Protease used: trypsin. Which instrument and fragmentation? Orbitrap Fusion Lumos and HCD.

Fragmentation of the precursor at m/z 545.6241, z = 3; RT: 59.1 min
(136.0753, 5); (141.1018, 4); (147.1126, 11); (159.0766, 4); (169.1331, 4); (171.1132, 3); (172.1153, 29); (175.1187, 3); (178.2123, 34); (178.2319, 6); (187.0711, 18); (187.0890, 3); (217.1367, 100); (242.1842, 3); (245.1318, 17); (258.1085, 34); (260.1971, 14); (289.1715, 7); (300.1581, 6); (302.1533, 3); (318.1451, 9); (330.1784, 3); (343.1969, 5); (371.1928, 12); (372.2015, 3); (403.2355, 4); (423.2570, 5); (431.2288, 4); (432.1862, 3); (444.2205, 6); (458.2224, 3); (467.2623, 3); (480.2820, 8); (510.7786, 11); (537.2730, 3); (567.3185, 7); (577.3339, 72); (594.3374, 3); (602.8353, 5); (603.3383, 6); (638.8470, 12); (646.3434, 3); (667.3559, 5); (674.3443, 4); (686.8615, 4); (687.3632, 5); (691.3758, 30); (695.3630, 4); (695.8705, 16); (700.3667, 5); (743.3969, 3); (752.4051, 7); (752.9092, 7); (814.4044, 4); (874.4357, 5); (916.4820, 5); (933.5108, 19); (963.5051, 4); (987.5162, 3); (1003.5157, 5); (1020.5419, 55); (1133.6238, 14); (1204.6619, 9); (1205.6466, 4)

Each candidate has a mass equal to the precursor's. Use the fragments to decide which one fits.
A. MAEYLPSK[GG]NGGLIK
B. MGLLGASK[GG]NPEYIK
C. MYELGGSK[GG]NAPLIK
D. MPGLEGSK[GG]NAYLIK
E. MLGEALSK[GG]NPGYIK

The answer is E.

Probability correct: 99%
Fragment ions:
- imm(Y), 136.08
- y_1, 147.11
- internal GE-CO, 159.08
- internal LG, 171.11
- internal GE, 187.07
- a_2, 217.14
- y_2-H2O, 242.18
- b_2, 245.13
- internal GEA, 258.11
- y_2, 260.20
- y_5++, 289.17
- b_3, 302.15
- internal PGY, 318.15
- internal SK[GG], 330.18
- internal LGEA, 371.19
- y_3, 423.26
- internal PGYI, 431.23
- internal NPGY, 432.19
- internal SK[GG]N, 444.22
- y_7++, 467.26
- y_4, 480.28
- y_8++, 510.78
- y_9++, 567.32
- y_5, 577.33
- y_10++, 602.84
- y_10++ 13C, 603.34
- y_11++, 667.36
- y_6-NH3, 674.34
- y_12-H2O++, 686.86
- y_12-NH3++, 687.36
- y_6, 691.38
- y_12++, 695.87
- y_13-H2O++, 743.40
- y_13++, 752.41
- y_13++ 13C, 752.91
- y_7-NH3, 916.48
- y_7, 933.51
- y_8-NH3, 1003.52
- y_8, 1020.54
- y_9, 1133.62
- y_10, 1204.66